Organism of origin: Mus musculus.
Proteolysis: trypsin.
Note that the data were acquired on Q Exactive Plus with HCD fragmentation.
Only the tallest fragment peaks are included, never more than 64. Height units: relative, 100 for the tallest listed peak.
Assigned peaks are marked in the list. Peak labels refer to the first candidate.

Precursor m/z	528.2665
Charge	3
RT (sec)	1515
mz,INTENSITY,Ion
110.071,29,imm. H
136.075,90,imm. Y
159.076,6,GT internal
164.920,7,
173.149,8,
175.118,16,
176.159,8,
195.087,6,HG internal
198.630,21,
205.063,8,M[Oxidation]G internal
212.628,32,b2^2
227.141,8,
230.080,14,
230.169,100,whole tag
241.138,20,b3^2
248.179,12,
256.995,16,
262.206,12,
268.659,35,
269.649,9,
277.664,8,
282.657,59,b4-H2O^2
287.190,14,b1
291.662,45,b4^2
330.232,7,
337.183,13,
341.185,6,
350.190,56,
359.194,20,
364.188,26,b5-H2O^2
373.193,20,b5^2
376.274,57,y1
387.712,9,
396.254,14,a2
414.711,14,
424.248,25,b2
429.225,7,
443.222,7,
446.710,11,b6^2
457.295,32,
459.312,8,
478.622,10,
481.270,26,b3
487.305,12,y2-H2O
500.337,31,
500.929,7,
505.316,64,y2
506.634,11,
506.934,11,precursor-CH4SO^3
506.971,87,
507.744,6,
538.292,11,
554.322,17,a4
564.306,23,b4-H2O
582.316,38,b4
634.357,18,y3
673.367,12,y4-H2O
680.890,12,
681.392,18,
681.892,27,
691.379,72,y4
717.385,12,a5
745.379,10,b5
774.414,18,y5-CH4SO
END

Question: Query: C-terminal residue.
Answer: Lysine, K.

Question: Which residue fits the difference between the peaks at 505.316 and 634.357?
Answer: The gap amounts to 129.041; the matching residue is glutamate (E) at residue mass 129.043.

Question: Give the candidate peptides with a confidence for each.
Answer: [TMT6plex]-GHGTYM[Oxidation]GEEK[TMT6plex], 99%

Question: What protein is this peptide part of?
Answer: Exosome complex component RRP4 (Exosc2, Q8VBV3), residues 42 to 51.

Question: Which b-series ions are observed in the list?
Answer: b1, b2, b3, b4, b5 and b6.

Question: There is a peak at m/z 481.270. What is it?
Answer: That peak, m/z 481.270, is b3: the first 3 residues (GHG), charge 1+.